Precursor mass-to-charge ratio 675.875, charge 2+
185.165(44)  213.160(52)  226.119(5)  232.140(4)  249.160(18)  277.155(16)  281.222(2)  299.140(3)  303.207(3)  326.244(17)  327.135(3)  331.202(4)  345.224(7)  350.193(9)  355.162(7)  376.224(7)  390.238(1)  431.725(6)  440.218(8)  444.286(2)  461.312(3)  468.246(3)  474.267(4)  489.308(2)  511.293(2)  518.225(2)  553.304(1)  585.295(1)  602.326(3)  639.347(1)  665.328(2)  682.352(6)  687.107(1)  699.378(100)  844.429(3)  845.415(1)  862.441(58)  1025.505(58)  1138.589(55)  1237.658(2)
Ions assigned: y2 at 232.140, y3 at 345.224, y4 at 474.267, y5 at 602.326, y6 at 699.378, y6++ at 350.193, y7 at 862.441, y7++ at 431.725, y8 at 1025.505, y9 at 1138.589, y10 at 1237.658, b2 at 213.160, b3 at 326.244, b4 at 489.308, y5-NH3 at 585.295, y6-NH3 at 682.352, y7-H2O at 844.429, y7-NH3 at 845.415, a2 at 185.165, a4 at 461.312, int(PQ) at 226.119, int(LY-CO) at 249.160, int(LY) at 277.155, int(YY-CO) at 299.140, int(YY) at 327.135, int(PQE) at 355.162, int(VLY) at 376.224, int(LYY) at 440.218, int(PQEI) at 468.246, int(YPQE) at 518.225
Candidates, best first:
1) LVLYYPQEIGR | 0.99
Elemental formula: C64H99N15O17; Calculated mass: 1349.7343 Da; Taxon: Chlorobaculum tepidum

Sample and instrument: The sample was obtained from Chlorobaculum tepidum TLS. Sample details: material: whole cell lysate; time: 40 hours post incubation. Digestion of the proteins employed trypsin. Fragmentation used: HCD.